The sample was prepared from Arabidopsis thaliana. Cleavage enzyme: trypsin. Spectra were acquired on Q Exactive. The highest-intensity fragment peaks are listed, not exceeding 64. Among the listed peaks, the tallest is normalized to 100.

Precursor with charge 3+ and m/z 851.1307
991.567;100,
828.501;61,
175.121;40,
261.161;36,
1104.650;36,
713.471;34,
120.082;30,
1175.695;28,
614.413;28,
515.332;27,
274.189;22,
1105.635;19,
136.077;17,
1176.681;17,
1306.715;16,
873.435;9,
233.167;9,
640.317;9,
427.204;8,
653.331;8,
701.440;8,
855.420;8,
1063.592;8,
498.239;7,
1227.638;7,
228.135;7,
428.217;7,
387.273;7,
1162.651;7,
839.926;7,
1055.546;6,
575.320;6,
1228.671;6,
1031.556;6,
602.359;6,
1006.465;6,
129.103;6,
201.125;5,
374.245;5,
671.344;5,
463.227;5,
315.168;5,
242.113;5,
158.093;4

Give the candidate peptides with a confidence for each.
LFINSPGGSLSATMAIYDVVQLVR
Confidence in the match: 0.99

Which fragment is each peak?
120.082,imm(F)
136.077,imm(Y)
158.093,y1-NH3
175.121,y1
201.125,SL internal
228.135,IN internal
233.167,a2
242.113,SPG internal
261.161,b2
274.189,y2
315.168,INS internal
374.245,b3
387.273,y3
515.332,y4
575.320,b5
614.413,y5
713.471,y6
828.501,y7
873.435,b9
991.567,y8
1055.546,b11-H2O
1104.650,y9
1175.695,y10
1227.638,b13-H2O
1306.715,y11

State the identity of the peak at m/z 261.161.
You are looking at b2 at m/z 261.161, which corresponds to the first 2 residues (LF), charge 1+.

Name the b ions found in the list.
b2, b3, b5 and b9.